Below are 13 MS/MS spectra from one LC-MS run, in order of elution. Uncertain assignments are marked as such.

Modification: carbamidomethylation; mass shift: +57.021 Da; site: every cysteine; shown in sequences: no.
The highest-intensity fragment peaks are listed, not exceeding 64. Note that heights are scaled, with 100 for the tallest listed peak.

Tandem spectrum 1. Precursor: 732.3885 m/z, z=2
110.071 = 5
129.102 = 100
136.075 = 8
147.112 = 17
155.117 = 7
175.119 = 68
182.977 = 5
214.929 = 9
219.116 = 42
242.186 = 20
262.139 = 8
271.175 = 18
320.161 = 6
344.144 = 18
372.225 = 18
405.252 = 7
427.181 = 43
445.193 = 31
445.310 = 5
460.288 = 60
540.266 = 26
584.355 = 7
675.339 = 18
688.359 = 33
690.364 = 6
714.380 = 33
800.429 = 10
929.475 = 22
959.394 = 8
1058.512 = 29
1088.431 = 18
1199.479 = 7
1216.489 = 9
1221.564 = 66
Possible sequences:
  IKYEESENPVVR selected as M+1, 90%
Assigned peaks: 136.075 -> immonium Y, 175.119 -> y1, 242.186 -> b2, 405.252 -> b3, 584.355 -> y5, 675.339 -> y11++, 800.429 -> y7, 929.475 -> y8, 1058.512 -> y9, 1221.564 -> y10

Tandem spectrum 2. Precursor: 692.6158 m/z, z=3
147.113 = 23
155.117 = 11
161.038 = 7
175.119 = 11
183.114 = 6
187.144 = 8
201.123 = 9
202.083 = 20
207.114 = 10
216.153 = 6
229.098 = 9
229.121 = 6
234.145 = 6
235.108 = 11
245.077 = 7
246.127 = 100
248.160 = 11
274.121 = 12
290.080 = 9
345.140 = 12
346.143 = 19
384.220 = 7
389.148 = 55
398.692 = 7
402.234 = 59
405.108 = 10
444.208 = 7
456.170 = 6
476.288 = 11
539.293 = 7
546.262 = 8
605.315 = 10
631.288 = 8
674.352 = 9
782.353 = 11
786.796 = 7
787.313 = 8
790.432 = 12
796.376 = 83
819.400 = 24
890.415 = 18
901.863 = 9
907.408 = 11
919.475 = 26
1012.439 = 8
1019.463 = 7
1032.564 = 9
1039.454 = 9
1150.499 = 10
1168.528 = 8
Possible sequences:
  CLDIDECEDQPCHPSAK selected as M+2, 99%
Assigned peaks: 147.113 -> y1, 201.123 -> y2-NH3, 245.077 -> int(DE), 246.127 -> a2, 274.121 -> b2, 290.080 -> int(EC), 384.220 -> y4-H2O, 389.148 -> b3, 398.692 -> y7++, 402.234 -> y4, 405.108 -> int(DEC), 539.293 -> y5, 786.796 -> y13++, 796.376 -> y7, 907.408 -> y8-NH3, 1039.454 -> y9, 1150.499 -> y10-H2O

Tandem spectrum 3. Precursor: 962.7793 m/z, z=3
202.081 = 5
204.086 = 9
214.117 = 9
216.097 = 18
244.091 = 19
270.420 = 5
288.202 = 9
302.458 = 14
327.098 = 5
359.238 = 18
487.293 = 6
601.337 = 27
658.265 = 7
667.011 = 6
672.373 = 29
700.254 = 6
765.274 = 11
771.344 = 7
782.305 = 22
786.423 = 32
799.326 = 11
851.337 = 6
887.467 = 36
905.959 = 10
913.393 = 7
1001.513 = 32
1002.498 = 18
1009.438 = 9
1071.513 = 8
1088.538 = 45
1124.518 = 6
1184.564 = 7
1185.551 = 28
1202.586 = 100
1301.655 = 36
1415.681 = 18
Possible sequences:
  NENGNGNVNLNDNTNVNSNTNANQALR selected as M+1, 95%
Assigned peaks: 202.081 -> int(NS), 214.117 -> int(NV), 216.097 -> a2, 244.091 -> b2, 288.202 -> y2, 359.238 -> y3, 487.293 -> y4, 601.337 -> y5, 672.373 -> y6, 700.254 -> b7, 782.305 -> b8-NH3, 786.423 -> y7, 799.326 -> b8, 887.467 -> y8, 913.393 -> b9, 1001.513 -> y9, 1009.438 -> b10-NH3, 1071.513 -> y10-NH3, 1088.538 -> y10, 1184.564 -> y11-H2O, 1185.551 -> y11-NH3, 1202.586 -> y11, 1301.655 -> y12, 1415.681 -> y13

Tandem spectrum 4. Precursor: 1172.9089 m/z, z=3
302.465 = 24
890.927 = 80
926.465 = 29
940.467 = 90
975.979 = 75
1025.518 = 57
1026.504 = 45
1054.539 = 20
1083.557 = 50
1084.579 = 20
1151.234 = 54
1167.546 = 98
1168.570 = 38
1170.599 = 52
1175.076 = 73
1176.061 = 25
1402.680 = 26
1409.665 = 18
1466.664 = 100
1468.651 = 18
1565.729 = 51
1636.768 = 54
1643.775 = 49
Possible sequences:
  TERPINSATISPNFDHVAVGGGQPAM[Oxidation]DVTTTSTK selected as M+1, 60%
Assigned peaks: 890.927 -> b16++, 940.467 -> b17++, 975.979 -> b18++, 1025.518 -> b19++, 1083.557 -> b10, 1151.234 -> p-CH4SO+++, 1167.546 -> y11, 1170.599 -> b11, 1175.076 -> b23++, 1409.665 -> y14, 1466.664 -> y15, 1565.729 -> y16, 1636.768 -> y17, 1643.775 -> b15

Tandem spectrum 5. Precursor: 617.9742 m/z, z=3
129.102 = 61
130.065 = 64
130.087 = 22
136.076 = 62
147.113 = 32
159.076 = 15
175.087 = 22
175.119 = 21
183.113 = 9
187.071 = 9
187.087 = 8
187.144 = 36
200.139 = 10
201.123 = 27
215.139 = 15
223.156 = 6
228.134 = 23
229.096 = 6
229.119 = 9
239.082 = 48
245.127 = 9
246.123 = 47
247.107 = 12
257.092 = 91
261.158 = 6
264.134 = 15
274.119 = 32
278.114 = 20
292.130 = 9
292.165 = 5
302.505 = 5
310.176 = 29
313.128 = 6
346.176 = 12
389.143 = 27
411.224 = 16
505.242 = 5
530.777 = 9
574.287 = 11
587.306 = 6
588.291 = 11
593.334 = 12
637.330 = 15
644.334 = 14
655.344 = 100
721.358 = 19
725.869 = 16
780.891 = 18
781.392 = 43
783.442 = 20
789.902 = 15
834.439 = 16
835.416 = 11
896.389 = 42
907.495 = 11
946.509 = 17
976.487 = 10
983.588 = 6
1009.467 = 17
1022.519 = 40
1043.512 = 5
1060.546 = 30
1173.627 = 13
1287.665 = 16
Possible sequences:
  AW[Oxidation]QYNLNYKPFTYK, 75%
Assigned peaks: 129.102 -> y1-H2O, 130.087 -> y1-NH3, 136.076 -> immonium Y, 147.113 -> y1, 200.139 -> int(NL-CO), 228.134 -> int(NL), 245.127 -> int(PF), 246.123 -> a2, 264.134 -> int(QY-CO), 274.119 -> b2, 278.114 -> int(YN), 292.130 -> int(QY), 292.165 -> y2-H2O, 310.176 -> y2, 346.176 -> int(PFT), 411.224 -> y3, 505.242 -> int(YNLN), 530.777 -> y8++, 637.330 -> y5-H2O, 644.334 -> y10++, 655.344 -> y5, 725.869 -> y11++, 780.891 -> y12-H2O++, 781.392 -> y12-NH3++, 783.442 -> y6, 789.902 -> y12++, 946.509 -> y7, 1043.512 -> y8-NH3, 1060.546 -> y8, 1173.627 -> y9, 1287.665 -> y10

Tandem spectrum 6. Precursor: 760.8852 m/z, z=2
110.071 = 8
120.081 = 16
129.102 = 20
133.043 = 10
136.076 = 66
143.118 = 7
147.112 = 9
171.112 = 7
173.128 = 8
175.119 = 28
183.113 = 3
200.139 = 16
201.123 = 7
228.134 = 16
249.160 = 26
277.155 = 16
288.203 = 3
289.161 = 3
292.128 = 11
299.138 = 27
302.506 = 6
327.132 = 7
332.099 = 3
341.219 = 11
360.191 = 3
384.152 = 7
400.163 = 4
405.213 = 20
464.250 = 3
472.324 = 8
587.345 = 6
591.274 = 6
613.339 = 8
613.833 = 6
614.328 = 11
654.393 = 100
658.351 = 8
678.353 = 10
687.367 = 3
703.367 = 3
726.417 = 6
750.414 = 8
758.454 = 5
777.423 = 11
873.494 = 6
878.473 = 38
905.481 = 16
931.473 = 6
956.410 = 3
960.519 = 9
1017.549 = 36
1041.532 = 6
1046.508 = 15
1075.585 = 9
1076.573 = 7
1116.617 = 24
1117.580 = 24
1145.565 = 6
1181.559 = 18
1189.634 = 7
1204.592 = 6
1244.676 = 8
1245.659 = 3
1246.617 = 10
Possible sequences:
  AVCNGIQVNEFLR selected as M+1, 75%
  AVCN[Deamidated]GIQVNEFLR, 15%
A deamidated peptide is hard to tell from a heavier isotope of the unmodified one.
Assigned peaks (best match): 120.081 -> immonium F, 133.043 -> immonium C(cam), 143.118 -> a2, 171.112 -> b2, 175.119 -> y1, 288.203 -> y2, 678.353 -> y5, 777.423 -> y6, 905.481 -> y7, 1075.585 -> y9, 1189.634 -> y10

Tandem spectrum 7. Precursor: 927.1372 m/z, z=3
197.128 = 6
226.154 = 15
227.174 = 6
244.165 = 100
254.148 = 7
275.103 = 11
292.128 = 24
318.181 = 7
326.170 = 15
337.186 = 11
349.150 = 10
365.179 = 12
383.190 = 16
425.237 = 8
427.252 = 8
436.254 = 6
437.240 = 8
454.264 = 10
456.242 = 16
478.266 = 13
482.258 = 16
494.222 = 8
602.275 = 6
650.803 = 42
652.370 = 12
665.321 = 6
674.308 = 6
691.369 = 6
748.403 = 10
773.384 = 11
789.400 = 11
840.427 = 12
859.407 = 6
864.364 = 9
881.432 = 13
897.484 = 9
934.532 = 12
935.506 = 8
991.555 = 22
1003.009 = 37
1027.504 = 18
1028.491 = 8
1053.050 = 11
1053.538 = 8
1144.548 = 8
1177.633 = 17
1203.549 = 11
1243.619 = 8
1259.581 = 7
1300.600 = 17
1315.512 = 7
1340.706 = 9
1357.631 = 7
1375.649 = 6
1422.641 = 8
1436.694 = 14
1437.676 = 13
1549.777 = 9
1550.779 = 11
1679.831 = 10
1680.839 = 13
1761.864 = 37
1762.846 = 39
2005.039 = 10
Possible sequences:
  YQGPVEVPDLPNQYWGPGKPVPDPK selected as M+2, 99%
Assigned peaks: 226.154 -> y2-H2O, 244.165 -> y2, 254.148 -> int(GPV), 275.103 -> b2-NH3, 292.128 -> b2, 326.170 -> int(PVE), 349.150 -> b3, 383.190 -> int(GPVE), 425.237 -> int(PVEV), 456.242 -> y4, 652.370 -> y6, 665.321 -> int(PDLPNQ), 674.308 -> b6, 773.384 -> b7, 840.427 -> y15++, 934.532 -> y9, 991.555 -> y10, 1003.009 -> y18++, 1177.633 -> y11, 1243.619 -> y23++, 1340.706 -> y12, 1437.676 -> b13, 1679.831 -> y15, 1680.839 -> y15 13C, 2005.039 -> y18

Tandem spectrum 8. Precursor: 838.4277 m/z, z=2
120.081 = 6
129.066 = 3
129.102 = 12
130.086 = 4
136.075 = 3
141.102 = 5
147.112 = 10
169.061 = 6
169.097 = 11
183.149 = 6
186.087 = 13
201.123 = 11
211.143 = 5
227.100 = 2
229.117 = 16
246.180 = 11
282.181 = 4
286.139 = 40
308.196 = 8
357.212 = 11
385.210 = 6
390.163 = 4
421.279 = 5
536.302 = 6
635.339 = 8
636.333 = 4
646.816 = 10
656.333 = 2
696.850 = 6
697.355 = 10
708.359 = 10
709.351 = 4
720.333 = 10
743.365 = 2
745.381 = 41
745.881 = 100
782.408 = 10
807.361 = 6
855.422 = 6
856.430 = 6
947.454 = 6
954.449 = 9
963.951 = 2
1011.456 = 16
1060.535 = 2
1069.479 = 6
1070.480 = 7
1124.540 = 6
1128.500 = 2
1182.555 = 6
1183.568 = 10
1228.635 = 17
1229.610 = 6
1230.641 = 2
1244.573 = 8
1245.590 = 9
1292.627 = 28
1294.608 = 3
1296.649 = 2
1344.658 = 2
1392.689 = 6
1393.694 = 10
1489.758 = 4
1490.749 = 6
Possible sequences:
  GQPPIIDGDFPYEVK selected as M+1, 99%
Assigned peaks: 120.081 -> immonium F, 129.102 -> y1-H2O, 130.086 -> y1-NH3, 136.075 -> immonium Y, 147.112 -> y1, 169.061 -> b2-NH3, 186.087 -> b2, 246.180 -> y2, 286.139 -> int(IDG), 308.196 -> int(PPI), 357.212 -> y3-H2O, 390.163 -> int(PYE), 421.279 -> int(PPII), 635.339 -> y5, 696.850 -> y12++, 697.355 -> y12++ 13C, 745.381 -> y13++, 745.881 -> y13++ 13C, 782.408 -> y6, 954.449 -> y8, 1069.479 -> y9, 1070.480 -> y9 13C, 1182.555 -> y10, 1183.568 -> y10 13C, 1392.689 -> y12, 1393.694 -> y12 13C, 1489.758 -> y13, 1490.749 -> y13 13C

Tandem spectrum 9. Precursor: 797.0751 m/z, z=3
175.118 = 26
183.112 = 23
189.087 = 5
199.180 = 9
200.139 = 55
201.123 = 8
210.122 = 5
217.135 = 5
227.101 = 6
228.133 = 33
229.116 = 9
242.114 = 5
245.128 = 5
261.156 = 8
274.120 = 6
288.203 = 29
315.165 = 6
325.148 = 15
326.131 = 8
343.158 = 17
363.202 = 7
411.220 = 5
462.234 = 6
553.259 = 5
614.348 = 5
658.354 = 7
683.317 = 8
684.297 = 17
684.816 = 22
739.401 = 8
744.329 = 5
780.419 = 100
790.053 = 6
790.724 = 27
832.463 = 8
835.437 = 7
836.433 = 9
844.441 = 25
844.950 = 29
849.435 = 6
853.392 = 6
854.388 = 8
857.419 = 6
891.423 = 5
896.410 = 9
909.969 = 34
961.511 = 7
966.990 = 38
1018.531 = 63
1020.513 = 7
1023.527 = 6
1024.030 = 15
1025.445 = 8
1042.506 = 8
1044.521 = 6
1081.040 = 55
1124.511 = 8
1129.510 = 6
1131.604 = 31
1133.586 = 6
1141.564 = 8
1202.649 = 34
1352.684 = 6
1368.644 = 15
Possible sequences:
  QVDLNMQPFSGIYRPPGAELR selected as M+1, 99%
Assigned peaks: 175.118 -> y1, 200.139 -> a2, 201.123 -> int(DL-CO), 210.122 -> b2-H2O, 228.133 -> b2, 229.116 -> int(DL), 245.128 -> int(PF), 288.203 -> y2, 315.165 -> a3, 325.148 -> b3-H2O, 326.131 -> b3-NH3, 343.158 -> b3, 553.259 -> b5-NH3, 658.354 -> y12++, 683.317 -> b6-H2O, 684.297 -> b6-NH3, 739.401 -> y7, 780.419 -> y14++, 790.724 -> p-H2O+++, 835.437 -> y15-H2O++, 844.441 -> y15++, 844.950 -> y15++ 13C, 909.969 -> y16++, 966.990 -> y17++, 1023.527 -> y18++, 1024.030 -> y18++ 13C, 1042.506 -> b19-NH3++, 1081.040 -> y19++

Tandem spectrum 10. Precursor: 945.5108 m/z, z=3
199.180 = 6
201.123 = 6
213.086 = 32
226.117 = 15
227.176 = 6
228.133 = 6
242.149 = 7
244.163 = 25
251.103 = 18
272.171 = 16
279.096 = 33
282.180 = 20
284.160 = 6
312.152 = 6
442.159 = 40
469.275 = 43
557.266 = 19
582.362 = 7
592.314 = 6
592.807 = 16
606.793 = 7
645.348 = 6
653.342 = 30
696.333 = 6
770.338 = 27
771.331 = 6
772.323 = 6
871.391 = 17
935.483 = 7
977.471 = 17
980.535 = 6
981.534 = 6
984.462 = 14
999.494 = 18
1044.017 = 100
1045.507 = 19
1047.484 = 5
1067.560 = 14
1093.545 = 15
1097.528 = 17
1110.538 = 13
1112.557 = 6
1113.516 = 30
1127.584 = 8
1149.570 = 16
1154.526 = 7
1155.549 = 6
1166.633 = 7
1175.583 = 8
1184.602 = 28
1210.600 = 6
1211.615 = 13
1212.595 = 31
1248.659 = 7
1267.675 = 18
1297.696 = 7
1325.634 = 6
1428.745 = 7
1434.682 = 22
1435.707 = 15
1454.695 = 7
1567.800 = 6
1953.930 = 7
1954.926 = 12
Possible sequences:
  RNAEDGEVIEVLQITVDQLEIPQPK selected as M+1, 70%
  RNAEDGEVIEVLQ[Deamidated]ITVDQLEIPQPK, 20%
A deamidated peptide is hard to tell from a heavier isotope of the unmodified one.
Assigned peaks (best match): 244.163 -> y2, 469.275 -> y4, 557.266 -> b10++, 582.362 -> y5, 606.793 -> b11++, 772.323 -> b7, 871.391 -> b8, 984.462 -> b9, 1067.560 -> y9, 1113.516 -> b10, 1166.633 -> y10, 1212.595 -> b11, 1267.675 -> y11, 1435.707 -> b13-H2O

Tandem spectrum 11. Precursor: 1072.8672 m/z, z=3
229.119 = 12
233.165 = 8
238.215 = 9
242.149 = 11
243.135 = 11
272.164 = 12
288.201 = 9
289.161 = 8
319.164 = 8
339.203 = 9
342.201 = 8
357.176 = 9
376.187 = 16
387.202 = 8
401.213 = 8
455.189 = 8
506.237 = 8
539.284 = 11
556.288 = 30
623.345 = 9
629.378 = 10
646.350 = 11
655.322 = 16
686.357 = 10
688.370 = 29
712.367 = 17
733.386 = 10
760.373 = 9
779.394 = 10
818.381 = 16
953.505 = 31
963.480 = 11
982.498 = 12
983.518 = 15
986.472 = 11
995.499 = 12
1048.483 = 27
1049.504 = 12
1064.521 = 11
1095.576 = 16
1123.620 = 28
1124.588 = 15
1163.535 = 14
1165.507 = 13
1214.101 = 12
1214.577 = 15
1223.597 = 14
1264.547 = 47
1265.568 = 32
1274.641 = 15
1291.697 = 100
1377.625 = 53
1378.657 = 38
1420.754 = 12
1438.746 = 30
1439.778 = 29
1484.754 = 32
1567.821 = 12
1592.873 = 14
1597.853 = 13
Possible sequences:
  SAIVNAFYEPNENSIQ[Deamidated]FPAGILQGVFFDK, 30%
  SAIVNAFYEPNEN[Deamidated]SIQFPAGILQGVFFDK, 25%
  SAIVNAFYEPN[Deamidated]ENSIQFPAGILQGVFFDK, 20%
  SAIVN[Deamidated]AFYEPNENSIQFPAGILQGVFFDK, 10%
Assigned peaks (best match): 242.149 -> int(AGI), 272.164 -> b3, 339.203 -> int(PAGI), 455.189 -> int(PNEN), 539.284 -> b6-NH3, 646.350 -> y12++, 686.357 -> b7-NH3, 712.367 -> y6, 953.505 -> y8, 995.499 -> b9, 1123.620 -> y10, 1291.697 -> y12, 1420.754 -> y13-H2O, 1438.746 -> y13, 1567.821 -> y14

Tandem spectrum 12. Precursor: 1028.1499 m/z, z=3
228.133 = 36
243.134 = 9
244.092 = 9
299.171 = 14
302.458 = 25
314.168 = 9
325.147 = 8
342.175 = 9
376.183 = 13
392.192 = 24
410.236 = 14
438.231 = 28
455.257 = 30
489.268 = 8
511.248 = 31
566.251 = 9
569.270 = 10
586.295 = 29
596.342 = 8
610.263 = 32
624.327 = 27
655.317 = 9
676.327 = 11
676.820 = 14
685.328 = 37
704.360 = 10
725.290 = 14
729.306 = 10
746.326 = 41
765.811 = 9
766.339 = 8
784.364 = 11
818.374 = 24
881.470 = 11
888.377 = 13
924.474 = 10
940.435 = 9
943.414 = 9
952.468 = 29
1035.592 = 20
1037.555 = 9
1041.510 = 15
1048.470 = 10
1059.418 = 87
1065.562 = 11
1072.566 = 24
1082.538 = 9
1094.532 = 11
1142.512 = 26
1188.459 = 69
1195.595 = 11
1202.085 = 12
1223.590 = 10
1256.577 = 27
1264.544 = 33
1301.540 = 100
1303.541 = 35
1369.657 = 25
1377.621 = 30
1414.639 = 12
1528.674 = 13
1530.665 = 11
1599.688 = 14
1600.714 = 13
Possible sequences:
  QVNIMCPEGLNILANIIEGNYDSMNMK selected as M+1, 80%
  QVNIMCPEGLNILAN[Deamidated]IIEGNYDSMNMK, 5%
A deamidated peptide is hard to tell from a heavier isotope of the unmodified one.
Assigned peaks (best match): 228.133 -> b2, 243.134 -> int(IE), 299.171 -> int(LAN), 325.147 -> b3-NH3, 342.175 -> b3, 392.192 -> y3, 438.231 -> b4-NH3, 455.257 -> b4, 511.248 -> int(PEGLN), 569.270 -> b5-NH3, 586.295 -> b5, 610.263 -> y5, 624.327 -> int(PEGLNI), 725.290 -> y6, 729.306 -> b6-NH3, 746.326 -> b6, 1059.418 -> y9, 1142.512 -> b10, 1188.459 -> y10, 1256.577 -> b11, 1301.540 -> y11, 1369.657 -> b12, 1414.639 -> y12, 1528.674 -> y13, 1599.688 -> y14

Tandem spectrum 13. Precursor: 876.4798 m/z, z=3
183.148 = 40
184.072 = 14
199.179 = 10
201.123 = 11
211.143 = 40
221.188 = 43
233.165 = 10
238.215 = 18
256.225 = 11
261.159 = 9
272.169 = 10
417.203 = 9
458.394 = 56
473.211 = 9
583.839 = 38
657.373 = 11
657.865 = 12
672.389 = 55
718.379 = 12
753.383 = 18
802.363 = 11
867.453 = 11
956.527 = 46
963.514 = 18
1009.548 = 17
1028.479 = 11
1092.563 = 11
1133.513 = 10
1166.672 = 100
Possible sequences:
  SEPNFNITVTPLFPLGNLPIDLSK selected as M+1, 60%
Assigned peaks: 473.211 -> int(PNFN), 583.839 -> y11++, 657.373 -> y12++, 672.389 -> y6, 802.363 -> b7, 956.527 -> y9, 1166.672 -> y11

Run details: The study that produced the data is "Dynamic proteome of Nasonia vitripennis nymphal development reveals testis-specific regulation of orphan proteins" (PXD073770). The specimen is from Nasonia vitripennis. Digestion was done with trypsin. The data come from Q Exactive HF.